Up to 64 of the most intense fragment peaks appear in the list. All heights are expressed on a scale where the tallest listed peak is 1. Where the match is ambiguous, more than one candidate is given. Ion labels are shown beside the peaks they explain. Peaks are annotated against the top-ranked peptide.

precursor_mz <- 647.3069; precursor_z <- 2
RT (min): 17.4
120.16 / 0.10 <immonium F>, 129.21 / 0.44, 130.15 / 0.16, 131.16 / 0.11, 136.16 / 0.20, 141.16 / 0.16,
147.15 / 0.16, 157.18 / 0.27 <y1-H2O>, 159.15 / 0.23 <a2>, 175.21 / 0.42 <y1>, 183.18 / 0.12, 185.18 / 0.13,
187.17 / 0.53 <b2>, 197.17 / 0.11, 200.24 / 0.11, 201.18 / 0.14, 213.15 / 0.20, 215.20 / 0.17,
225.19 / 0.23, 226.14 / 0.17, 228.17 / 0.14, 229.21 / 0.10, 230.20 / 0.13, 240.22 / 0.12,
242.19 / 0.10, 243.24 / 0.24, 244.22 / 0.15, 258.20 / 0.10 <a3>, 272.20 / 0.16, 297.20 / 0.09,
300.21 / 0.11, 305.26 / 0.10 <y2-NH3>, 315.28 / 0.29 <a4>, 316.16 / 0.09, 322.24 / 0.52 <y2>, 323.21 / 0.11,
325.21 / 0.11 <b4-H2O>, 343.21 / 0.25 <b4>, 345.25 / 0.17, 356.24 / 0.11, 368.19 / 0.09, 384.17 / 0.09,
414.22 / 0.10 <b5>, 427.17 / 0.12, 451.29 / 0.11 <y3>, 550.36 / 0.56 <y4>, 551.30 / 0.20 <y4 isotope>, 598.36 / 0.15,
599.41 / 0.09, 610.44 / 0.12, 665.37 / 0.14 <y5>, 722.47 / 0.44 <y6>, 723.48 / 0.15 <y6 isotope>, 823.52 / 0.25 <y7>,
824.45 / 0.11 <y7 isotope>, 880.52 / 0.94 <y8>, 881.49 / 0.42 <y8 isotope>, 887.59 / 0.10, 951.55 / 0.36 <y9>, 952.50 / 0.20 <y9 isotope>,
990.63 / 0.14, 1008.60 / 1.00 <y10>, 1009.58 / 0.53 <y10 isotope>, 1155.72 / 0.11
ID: ADVGAGTGDVEFR, high
Modified residues: none
Chemical formula: C54H84N16O21
Theoretical neutral mass: 1292.5997 Da
Bonds covered: 11 of 12
Measured neutral mass: 1292.599 Da

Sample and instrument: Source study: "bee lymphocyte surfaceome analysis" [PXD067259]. Species sampled: Apis mellifera. The sample: material: hemocytes; extract: cell-surface tryptic shaving peptides. Protein cleavage by trypsin. How were the spectra acquired? On Orbitrap Exploris 240, using HCD. Low-resolution MS/MS; allow 0.5 m/z on fragment masses.